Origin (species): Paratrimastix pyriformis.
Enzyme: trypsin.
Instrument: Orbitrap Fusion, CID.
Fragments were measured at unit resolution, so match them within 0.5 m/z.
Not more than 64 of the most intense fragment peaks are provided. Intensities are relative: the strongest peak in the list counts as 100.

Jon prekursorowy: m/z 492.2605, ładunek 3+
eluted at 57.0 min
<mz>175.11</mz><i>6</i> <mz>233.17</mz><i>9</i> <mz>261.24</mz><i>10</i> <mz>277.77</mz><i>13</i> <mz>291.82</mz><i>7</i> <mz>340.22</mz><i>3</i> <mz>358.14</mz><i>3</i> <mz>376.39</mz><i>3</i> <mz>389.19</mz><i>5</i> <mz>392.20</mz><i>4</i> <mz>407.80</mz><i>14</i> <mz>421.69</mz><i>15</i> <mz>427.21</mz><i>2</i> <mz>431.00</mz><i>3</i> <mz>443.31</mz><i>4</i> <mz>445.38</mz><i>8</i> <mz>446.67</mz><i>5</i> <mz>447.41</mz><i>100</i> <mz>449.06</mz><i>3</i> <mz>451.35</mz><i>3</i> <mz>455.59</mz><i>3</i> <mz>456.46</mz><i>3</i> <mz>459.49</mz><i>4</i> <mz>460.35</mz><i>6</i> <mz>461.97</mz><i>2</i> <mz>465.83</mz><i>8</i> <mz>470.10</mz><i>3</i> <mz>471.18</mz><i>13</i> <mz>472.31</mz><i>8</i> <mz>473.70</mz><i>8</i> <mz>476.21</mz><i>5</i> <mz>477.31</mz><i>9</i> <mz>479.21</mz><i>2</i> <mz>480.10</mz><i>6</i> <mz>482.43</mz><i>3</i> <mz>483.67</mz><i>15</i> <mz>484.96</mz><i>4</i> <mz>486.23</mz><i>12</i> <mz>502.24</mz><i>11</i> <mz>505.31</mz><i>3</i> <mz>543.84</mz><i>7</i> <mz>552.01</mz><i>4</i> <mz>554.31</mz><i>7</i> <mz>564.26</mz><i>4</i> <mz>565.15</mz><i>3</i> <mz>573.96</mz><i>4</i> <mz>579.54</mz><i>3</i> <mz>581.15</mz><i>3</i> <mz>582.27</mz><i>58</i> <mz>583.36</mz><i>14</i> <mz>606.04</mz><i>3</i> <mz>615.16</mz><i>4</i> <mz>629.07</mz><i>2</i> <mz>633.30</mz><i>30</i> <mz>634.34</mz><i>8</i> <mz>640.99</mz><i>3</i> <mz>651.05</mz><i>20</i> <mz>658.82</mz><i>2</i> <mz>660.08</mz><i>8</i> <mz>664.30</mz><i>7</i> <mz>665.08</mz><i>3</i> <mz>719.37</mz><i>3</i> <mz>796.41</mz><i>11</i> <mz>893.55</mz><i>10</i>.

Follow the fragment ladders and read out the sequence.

With a charge of 3+, the precursor at m/z 492.2605 amounts to 1473.760 Da as a neutral molecule.

y ions: C-terminus first, starting mass water plus a proton (19.018):
y1 175.11: +156.09 = R
y3 389.19: +214.08 = a gap that could be D + V, or L/I + T
y4 502.24: +113.05 = L/I
y5 633.30: +131.06 = M
y6 796.41: +163.11 = Y
y7 893.55: +97.14 = P
MH+ minus the last y ion: 581.22 = a stretch of undetermined residues

With a proton (1.007) as the starting point, the b ladder from the N-terminus reads:
b1 358.14: +357.13 = Q with the terminal +229.16
b2 445.38: +87.24 = S
b3 582.27: +136.89 = H

The steps fix (tmt)-QSHPYML[214.08 Da]R, where a mass stands for residues that they leave open. L is written for L/I.

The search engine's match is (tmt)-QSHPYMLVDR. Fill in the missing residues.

Gap 214.08 -> VD (214.095)
Total: 1473.760 Da calculated, 1473.760 Da from the precursor.

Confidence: confident
Peak assignments:
y1+	175.11
b1+	358.14
y3+	389.19
b5++	421.69
b2-H2O+	427.21
b2+	445.38
y7++	447.41
prec-H2O+++	486.23
y4+	502.24
b7++	543.84
a3+	554.31
b3-H2O+	564.26
b3+	582.27
b3+ 13C	583.36
y5+	633.30
y5+ 13C	634.34
b9++	651.05
y6+	796.41
y7+	893.55